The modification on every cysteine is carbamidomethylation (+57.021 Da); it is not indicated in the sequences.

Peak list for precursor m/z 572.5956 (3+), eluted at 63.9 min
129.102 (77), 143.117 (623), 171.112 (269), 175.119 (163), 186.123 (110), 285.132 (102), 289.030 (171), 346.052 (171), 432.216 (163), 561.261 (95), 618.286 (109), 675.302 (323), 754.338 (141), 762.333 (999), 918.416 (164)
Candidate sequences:
- GILYM[Oxidation]GM[Oxidation]GVSGGEEGAR (confidence 99%)
Share of listed intensity explained: 79% | Backbone bonds with an ion: 8 of 16 | Precursor neutral mass: 1714.765 Da | Order not shown by the fragments: G1-I2, L3-M7, G8-V9, E14-A16
Peak identities: 143.12 a2 | 171.11 b2 | 175.12 y1 | 432.22 y4 | 561.26 y5 | 618.29 y6 | 675.30 y7 | 762.33 y8 | 918.42 y10

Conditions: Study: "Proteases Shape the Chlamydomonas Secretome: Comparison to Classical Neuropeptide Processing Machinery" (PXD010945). organism=Chlamydomonas reinhardtii. Conditions of this sample: material: soluble secretome of mating gametes; extract: SDS-PAGE gel slice, tryptic digest. Proteolysis was carried out with trypsin. Spectrometer: Orbitrap Fusion.